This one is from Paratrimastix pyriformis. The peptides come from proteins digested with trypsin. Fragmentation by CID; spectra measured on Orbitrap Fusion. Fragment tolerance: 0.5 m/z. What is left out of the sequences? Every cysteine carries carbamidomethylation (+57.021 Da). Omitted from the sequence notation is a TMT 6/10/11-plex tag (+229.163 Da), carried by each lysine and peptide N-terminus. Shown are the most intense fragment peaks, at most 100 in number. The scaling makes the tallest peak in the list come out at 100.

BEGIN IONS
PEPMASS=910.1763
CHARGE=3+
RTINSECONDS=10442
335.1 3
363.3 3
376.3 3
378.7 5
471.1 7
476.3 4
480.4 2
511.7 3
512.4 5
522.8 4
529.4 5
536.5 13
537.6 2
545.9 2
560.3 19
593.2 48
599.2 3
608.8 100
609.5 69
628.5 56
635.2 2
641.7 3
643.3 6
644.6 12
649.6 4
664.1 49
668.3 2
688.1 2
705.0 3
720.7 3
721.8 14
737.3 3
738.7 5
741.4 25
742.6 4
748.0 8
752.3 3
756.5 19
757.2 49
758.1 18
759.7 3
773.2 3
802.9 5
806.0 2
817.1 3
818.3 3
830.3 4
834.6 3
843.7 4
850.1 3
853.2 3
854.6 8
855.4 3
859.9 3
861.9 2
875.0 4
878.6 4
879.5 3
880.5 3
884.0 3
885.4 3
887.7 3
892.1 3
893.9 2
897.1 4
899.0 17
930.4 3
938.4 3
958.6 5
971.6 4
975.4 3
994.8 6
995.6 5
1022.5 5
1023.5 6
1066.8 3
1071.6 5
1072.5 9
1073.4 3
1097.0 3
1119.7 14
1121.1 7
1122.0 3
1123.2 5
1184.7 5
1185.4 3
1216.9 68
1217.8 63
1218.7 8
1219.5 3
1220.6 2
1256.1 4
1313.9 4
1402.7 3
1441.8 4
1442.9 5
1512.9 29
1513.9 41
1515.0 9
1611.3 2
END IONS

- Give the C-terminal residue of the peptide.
  R (arginine).

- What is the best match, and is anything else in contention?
  #1 NDALLSDLLAADAPPPALPDGLLAR (confidence 0.99)

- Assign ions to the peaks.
  529.4  y5
741.4  y7
854.6  y8
1119.7  y11
560.3  y11 2+
1216.9  y12
608.8  y12 2+
773.2  y16 2+
756.5  b5
843.7  b6
958.6  b7
1071.6  b8
536.5  b8 2+
628.5  b10 2+
664.1  b11 2+
1441.8  b12
721.8  b12 2+
1512.9  b13
757.2  b13 2+
644.6  y6 or y13 2+
742.6  y7 isotope
1217.8  y12 isotope

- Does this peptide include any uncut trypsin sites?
  The peptide contains none.